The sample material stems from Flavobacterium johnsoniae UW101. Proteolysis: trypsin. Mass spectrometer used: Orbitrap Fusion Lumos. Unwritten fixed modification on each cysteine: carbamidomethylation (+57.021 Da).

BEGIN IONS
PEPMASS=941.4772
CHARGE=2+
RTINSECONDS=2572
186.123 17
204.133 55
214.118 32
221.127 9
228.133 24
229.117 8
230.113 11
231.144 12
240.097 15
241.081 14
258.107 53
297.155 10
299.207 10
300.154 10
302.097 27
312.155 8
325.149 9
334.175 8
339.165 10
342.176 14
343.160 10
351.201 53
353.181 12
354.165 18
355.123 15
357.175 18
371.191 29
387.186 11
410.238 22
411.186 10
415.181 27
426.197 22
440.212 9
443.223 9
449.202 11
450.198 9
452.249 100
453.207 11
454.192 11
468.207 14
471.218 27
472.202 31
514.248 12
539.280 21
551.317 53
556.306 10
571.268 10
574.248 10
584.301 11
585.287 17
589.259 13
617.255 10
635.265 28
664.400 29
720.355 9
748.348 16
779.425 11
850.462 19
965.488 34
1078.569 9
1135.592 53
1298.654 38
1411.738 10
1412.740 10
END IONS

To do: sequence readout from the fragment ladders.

Precursor m/z 941.4772 at 2+ works out to 1880.940 Da neutral mass.

Reading from the C-terminal end, the y series starts at water plus a proton (19.018):
y2 204.133: +185.115 = maybe G + K; order not shown
y3 351.201: +147.068 = F
y4 452.249: +101.048 = T
y5 551.317: +99.068 = V
y6 664.400: +113.083 = L/I
y7 779.425: +115.025 = D
y8 850.462: +71.037 = A
y9 965.488: +115.026 = D
y10 1078.569: +113.081 = L/I
y11 1135.592: +57.023 = G
y12 1298.654: +163.062 = Y
y13 1411.738: +113.084 = L/I
Mass difference, last y ion to MH+: 470.21 = a gap, not read here

b series, read from the N-terminus, beginning at a proton (1.007):
b? 214.118: +213.111 = maybe G + R, or N + V; order not shown
b? 342.176: +128.058 = Q
b? 471.218: +129.042 = E
b? 584.301: +113.083 = L/I

What the steps support is <213.111>QELYGLDADLVTF<185.115>; they leave the rest open. Each L may be isoleucine.

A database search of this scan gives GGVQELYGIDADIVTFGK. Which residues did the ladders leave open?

- GGV: calculated 213.111, observed 213.111
- GK: calculated 185.116, observed 185.115
The whole peptide comes to 1880.952 Da, against 1880.940 measured.

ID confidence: 99%
Ions assigned: a3 186.123 | y2 204.133 | b3 214.118 | int VQ 228.133 | int ID 229.117 | int QE-CO 230.113 | int QE-H2O 240.097 | int QE 258.107 | int IDA 300.154 | int DAD 302.097 | b4-NH3 325.149 | y3-NH3 334.175 | int VQE-H2O 339.165 | b4 342.176 | y3 351.201 | int QEL-H2O 353.181 | int VQE 357.175 | int QEL 371.191 | int IDAD 415.181 | a5 443.223 | int YGID 449.202 | y4 452.249 | b5-H2O 453.207 | b5-NH3 454.192 | b5 471.218 | y5 551.317 | a6 556.306 | b6 584.301 | y6 664.400 | y7 779.425 | y8 850.462 | y9 965.488 | y10 1078.569 | y11 1135.592 | y12 1298.654 | y13 1411.738 | y13 iso1 1412.740